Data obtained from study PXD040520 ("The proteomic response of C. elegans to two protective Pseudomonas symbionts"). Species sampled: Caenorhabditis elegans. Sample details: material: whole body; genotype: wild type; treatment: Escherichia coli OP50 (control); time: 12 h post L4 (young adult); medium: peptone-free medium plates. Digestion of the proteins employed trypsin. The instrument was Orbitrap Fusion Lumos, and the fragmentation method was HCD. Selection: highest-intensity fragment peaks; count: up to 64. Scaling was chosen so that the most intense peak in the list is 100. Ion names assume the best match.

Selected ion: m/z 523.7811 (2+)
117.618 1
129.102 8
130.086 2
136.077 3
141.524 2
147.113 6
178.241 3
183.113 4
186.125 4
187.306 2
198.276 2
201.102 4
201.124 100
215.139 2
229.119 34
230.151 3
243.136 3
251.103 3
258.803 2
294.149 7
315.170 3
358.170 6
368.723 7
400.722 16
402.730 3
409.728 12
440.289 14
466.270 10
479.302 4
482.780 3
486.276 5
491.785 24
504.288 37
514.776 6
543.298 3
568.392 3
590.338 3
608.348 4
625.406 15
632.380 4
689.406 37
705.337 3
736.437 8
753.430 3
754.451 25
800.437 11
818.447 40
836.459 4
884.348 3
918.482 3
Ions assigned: 147.113 [y1], 294.149 [y2], 504.288 [y4], 632.380 [y5], 689.406 [y6], 818.447 [y7], 409.728 [y7^2], 466.270 [y8^2], 229.119 [b2], 129.102 [y1-H2O], 130.086 [y1-NH3], 230.151 [y2-CH4SO], 440.289 [y4-CH4SO], 486.276 [y4-H2O], 625.406 [y6-CH4SO], 754.451 [y7-CH4SO], 800.437 [y7-H2O], 400.722 [y7-H2O^2], 836.459 [b8-CH4SO], 201.124 [a2], 491.785 [precursor-CH4SO^2], 514.776 [precursor-H2O^2], 186.125 [internal-GK], 215.139 [internal-LE-CO], 243.136 [internal-LE], 315.170 [internal-EGK]
Leading candidate: DLEGKPLM[Oxidation]K, probability 0.99
Modified residues: oxidation on M8 | Calculated monoisotopic mass: 1045.5478 Da | Matched intensity: 84% | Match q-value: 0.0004 | Precursor neutral mass: 1045.548 Da | Residues whose order the peaks leave open: P6-L7